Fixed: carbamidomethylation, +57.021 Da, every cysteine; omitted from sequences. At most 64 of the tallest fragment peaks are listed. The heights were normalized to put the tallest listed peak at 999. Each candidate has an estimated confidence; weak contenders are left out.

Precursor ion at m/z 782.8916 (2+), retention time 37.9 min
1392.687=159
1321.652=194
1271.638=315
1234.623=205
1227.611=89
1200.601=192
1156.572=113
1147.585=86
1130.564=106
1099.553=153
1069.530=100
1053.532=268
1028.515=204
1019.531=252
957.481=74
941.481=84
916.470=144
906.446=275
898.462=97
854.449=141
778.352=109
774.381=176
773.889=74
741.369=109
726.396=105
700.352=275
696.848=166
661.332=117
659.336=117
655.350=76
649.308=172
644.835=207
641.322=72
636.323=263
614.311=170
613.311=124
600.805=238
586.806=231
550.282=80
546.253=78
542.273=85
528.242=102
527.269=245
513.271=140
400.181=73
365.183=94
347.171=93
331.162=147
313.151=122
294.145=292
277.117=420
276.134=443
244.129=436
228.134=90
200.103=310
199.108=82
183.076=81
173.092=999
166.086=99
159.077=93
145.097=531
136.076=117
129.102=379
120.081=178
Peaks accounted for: 166.086 [y1 +F] | 294.145 [y2 +Q] | 365.183 [y3 +A] | 649.308 [y5 +HF] | 778.352 [y6 +E] | 906.446 [y7 +K] | 1019.531 [y8 +L] | 1147.585 [y9 +Q] | 1234.623 [y10 +S] | 1321.652 [y11 +S] | 661.332 [y11 2+] | 1392.687 [y12 +A] | 696.848 [y12 2+] | 173.092 [b2 +TA] | 244.129 [b3 +A] | 331.162 [b4 +S] | 546.253 [b6 +SQ] | 659.336 [b7 +L] | 916.470 [b9 +KE] | 1053.532 [b10 +H] | 527.269 [b10 2+] | 1200.601 [b11 +F] | 600.805 [b11 2+] | 1271.638 [b12 +A] | 636.323 [b12 2+] | 700.352 [b13 2+ +Q] | 276.134 [y2-H2O] | 277.117 [y2-NH3] | 347.171 [y3-H2O] | 1130.564 [y9-NH3] | 313.151 [b4-H2O] | 400.181 [b5-H2O] | 528.242 [b6-H2O] | 641.322 [b7-H2O] | 898.462 [b9-H2O] | 145.097 [a2] | 773.889 [precursor-H2O 2+] | 774.381 [precursor-NH3 2+] | 159.077 [internal AS] | 200.103 [internal AQ] | 542.273 [internal KEHF] | 120.081 [immonium F]
Assignment: TAASSQLKEHFAQF
Assignment confidence: 99%
Other contenders: none close
Modified residues: none
Elemental formula: C70H105N19O22
Calculated monoisotopic mass: 1563.7682 Da
Matched intensity: 75%
Backbone bonds with an ion: 12 of 13
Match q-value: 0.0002
Protein's organism: Homo sapiens
Observed mass: 1563.769 Da
Residues whose order the peaks leave open: T1-A2

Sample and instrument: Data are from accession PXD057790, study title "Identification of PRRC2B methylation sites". The biological material was derived from Homo sapiens. Sample conditions: strain: HEK 293T; extract: chymotrypsin digest. Digestion enzyme: chymotrypsin. Data were collected with HCD fragmentation on Q Exactive.